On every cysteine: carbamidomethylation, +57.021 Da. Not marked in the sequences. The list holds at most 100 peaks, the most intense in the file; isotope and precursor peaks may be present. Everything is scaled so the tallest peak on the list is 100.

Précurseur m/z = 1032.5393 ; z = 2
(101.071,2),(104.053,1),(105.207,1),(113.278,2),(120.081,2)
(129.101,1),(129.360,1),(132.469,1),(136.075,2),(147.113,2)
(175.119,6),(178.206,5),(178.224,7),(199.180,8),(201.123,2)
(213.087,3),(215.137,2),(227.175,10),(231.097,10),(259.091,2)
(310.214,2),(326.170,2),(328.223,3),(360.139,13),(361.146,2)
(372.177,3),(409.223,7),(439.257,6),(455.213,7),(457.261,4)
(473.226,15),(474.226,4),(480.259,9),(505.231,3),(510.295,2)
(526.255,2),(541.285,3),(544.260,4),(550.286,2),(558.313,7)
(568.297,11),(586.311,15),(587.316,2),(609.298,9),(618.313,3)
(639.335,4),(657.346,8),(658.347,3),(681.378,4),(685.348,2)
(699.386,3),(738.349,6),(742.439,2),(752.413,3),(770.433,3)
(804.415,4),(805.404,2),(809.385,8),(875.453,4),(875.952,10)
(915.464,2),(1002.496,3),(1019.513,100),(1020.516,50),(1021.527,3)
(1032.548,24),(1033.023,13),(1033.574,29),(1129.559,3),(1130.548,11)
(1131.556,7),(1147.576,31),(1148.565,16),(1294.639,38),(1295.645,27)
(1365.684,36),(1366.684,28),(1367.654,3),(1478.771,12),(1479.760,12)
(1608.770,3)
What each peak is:
ion	m/z
y1 +R	175.119
y3 +SF	409.223
y4 +A	480.259
y5 +E	609.298
y6 +E	738.349
y7 +A	809.385
y9 +PL	1019.513
y10 +Q	1147.576
y11 +F	1294.639
y12 +A	1365.684
y13 +I	1478.771
y14 2+ +E	804.415
b2 +LL	227.175
b3 +T	328.223
b4 +E	457.261
b5 +E	586.311
b6 +I	699.386
b7 +A	770.433
y9-NH3	1002.496
y10-H2O	1129.559
y10-NH3	1130.548
b3-H2O	310.214
b4-H2O	439.257
b5-H2O	568.297
b6-H2O	681.378
b7-H2O	752.413
a2	199.180
a5	558.313
a7	742.439
precursor 2+	1032.548
internal TE-H2O	213.087
internal LT	215.137
internal TE	231.097
internal EE	259.091
internal TEE	360.139
internal EEI	372.177
internal LTEE	473.226
imm Q	101.071
imm F	120.081
internal TEE 13C	361.146
internal LTEE 13C	474.226
b5 13C	587.316
y9 13C	1020.516
y9 13C2	1021.527
y10-NH3 13C	1131.556
y10 13C	1148.565
y11 13C	1295.645
y12 13C	1366.684
y13 13C	1479.760
Suggested sequence: LLTEEIAFQPLAEEASFR 99%
Elemental formula: C94H146N22O30 | Theoretical neutral mass: 2063.0575 Da | Mass error: +3.2 ppm | Share of listed intensity explained: 81% | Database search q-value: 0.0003 | Order not fixed by the main ion series: P10-L11, S16-F17

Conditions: Recorded for this sample: run type: standard; material: synthetic tryptic peptide pool. These are HCD spectra acquired on Orbitrap Fusion ETD. Origin: chemical peptide synthesis.